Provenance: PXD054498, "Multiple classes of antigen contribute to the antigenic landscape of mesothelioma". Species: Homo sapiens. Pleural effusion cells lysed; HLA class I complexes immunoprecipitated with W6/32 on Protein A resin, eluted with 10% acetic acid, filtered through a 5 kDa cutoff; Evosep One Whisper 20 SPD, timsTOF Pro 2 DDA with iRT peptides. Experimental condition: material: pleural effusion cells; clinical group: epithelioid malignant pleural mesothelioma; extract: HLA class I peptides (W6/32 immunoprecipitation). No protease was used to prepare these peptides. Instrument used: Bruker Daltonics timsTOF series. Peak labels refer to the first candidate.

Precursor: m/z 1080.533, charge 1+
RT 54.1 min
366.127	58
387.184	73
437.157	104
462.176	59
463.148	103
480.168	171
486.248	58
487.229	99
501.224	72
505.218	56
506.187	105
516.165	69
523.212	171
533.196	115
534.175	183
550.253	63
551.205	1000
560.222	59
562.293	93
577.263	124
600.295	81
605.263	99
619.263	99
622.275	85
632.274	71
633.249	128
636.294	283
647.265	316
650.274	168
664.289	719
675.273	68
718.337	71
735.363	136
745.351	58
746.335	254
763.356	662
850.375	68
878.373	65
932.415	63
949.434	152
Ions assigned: b4 (480.168); b5 +A (551.205); b6 +I (664.289); b7 +V (763.356); b8 +W (949.434); b5-H2O (533.196); b5-NH3 (534.175); b6-NH3 (647.265); b7-H2O (745.351); b7-NH3 (746.335); b8-NH3 (932.415); a5 (523.212); a6 (636.294); a7 (735.363); internal YSD (366.127); internal SDAI (387.184); internal YSDA (437.157)
Top hit: NYSDAIVWL
Confidence in the match: 0.99
Elemental formula: C51H73N11O15
Monoisotopic mass: 1079.5288 Da
Bonds covered: 5 of 8
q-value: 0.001
Protein: Asparagine--tRNA ligase, cytoplasmic (NARS1, O43776)
Residues: 392-400
Species: Homo sapiens
Precursor neutral mass: 1079.526 Da
Stretches of unproven order: N1-D4